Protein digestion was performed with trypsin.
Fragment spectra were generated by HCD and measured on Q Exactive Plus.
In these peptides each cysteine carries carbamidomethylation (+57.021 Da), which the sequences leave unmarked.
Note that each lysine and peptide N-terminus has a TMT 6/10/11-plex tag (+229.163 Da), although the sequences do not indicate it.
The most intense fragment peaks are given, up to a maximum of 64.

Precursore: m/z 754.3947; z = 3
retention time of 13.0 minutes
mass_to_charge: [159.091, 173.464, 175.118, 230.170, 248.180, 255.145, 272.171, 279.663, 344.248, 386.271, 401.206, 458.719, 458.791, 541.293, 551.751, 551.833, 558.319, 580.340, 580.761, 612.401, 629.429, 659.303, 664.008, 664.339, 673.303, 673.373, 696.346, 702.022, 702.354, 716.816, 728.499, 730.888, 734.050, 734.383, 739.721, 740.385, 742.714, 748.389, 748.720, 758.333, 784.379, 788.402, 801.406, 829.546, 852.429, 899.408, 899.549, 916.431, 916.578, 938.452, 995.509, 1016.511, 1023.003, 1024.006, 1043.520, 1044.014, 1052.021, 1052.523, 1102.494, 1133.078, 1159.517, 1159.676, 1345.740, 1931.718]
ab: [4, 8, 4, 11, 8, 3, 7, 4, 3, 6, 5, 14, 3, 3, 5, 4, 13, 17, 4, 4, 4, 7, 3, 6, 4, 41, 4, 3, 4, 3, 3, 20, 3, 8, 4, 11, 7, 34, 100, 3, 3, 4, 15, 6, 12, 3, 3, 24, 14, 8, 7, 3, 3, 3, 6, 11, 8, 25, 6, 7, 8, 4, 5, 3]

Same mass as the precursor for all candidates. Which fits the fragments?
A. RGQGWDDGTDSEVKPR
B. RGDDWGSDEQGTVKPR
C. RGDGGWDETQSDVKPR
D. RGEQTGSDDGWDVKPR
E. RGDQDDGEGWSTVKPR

E (RGDQDDGEGWSTVKPR). b and y ions matched in the spectrum: 9 for A, 17 for B, 15 for C, 9 for D and 29 for E.

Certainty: 99%
Marked peaks:
y1	175.118
y2	272.171
y3	629.429
y4	728.499
y5	829.546
y6	916.578
y6++	458.791
y7++	551.833
y8	1159.676
y8++	580.340
y10	1345.740
y10++	673.373
y11++	730.888
y12++	788.402
y13++	852.429
y15++	938.452
b1	386.271
b3	558.319
b3++	279.663
b5	801.406
b5++	401.206
b6	916.431
b6++	458.719
b8	1102.494
b8++	551.751
b9	1159.517
b10++	673.303
b11++	716.816
b14++	995.509
y2-NH3	255.145
y3-NH3	612.401
y6-NH3	899.549
b3-NH3	541.293
b5-NH3	784.379
b6-NH3	899.408
b12-H2O++	758.333
precursor-H2O+++	748.389
precursor-NH3+++	748.720
imm(W)	159.091
whole tag	230.170